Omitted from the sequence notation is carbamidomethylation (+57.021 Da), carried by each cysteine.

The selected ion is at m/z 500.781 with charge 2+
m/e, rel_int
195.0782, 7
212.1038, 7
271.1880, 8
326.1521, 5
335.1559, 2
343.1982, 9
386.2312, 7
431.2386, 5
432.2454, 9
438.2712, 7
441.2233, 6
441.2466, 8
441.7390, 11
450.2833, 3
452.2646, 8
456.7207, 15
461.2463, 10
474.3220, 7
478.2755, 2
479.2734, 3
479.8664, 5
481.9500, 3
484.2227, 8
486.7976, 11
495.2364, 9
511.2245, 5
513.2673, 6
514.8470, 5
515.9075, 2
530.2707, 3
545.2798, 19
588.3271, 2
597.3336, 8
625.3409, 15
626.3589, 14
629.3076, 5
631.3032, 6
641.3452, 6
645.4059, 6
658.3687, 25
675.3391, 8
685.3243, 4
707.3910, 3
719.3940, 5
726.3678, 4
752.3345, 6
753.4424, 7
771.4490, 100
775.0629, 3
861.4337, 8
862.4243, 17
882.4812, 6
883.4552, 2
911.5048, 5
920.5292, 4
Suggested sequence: TQLINHFK
ID confidence: very high, 99%
PTMs: none | Molecular formula: C46H73N13O12 | Share of listed intensity explained: 43% | Backbone bonds with an ion: 5 of 7 | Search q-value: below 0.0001 | Order taken from the database: T1-Q2, F7-K8
Peak assignments:
431.24: y3 +HFK
545.28: y4 +N
658.37: y5 +I
771.45: y6 +L
386.23: y6++
343.20: b3 +TQL
707.39: b6 +INH
641.35: y5-NH3
882.48: y7-NH3
441.74: y7-NH3++
212.10: b2-H2O
438.27: b4-H2O
478.28: int LINH

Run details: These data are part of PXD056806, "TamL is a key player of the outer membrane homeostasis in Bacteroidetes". The biological material was derived from Flavobacterium johnsoniae. Peptides were generated by digestion with trypsin. Measurements were performed with timsTOF Pro as the instrument.